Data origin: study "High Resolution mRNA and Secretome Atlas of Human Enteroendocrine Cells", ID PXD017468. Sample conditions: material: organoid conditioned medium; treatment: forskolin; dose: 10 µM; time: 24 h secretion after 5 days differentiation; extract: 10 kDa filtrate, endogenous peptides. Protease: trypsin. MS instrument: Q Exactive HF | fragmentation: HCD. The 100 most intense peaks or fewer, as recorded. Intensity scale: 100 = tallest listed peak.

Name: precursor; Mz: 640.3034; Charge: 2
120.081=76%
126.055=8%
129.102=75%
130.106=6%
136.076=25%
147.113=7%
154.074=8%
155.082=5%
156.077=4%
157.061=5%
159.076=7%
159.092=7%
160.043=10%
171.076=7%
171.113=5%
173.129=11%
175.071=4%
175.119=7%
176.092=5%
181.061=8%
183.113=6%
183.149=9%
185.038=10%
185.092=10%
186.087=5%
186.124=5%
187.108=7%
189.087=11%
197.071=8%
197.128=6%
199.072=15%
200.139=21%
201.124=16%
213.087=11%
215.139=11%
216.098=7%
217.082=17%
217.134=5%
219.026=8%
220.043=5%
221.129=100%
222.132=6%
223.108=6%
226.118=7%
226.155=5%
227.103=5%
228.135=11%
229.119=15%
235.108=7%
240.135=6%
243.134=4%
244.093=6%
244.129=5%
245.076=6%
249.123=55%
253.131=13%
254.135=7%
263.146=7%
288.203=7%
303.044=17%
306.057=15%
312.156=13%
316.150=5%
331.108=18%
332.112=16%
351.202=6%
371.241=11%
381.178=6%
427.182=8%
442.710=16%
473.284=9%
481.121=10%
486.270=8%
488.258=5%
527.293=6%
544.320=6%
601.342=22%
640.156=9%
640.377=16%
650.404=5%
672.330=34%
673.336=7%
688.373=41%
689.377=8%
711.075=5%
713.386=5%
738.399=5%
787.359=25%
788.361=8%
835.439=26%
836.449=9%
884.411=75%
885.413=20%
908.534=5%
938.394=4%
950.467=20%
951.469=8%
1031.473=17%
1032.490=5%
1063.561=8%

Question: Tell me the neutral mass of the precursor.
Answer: 1278.592 Da [(m/z − 1.00728) × 2].

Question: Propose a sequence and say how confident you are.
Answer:
  TFFPDGEDRPV [confident, 99%]

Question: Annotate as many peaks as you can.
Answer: 221.129 = a2, 120.081 = F immonium, 884.411 = y8, 249.123 = b2, 672.330 = y6, 787.359 = y7, 885.413 = y8 M+1, 1031.473 = y9, 442.710 = y8++, 215.139 = y2, 371.241 = y3, 486.270 = y4, 788.361 = y7 M+1, 673.336 = y6 M+1, 197.128 = y2-H2O, 222.132 = a2 M+1

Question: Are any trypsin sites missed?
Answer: No missed sites.

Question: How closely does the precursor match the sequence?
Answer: The expected m/z is 640.3013, making the error +3.3 ppm.

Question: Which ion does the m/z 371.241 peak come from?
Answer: m/z 371.241 corresponds to y3, i.e. the last 3 residues (RPV), charge 1+.

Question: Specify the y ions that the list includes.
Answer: y2, y3, y4, y6, y7, y8 and y9.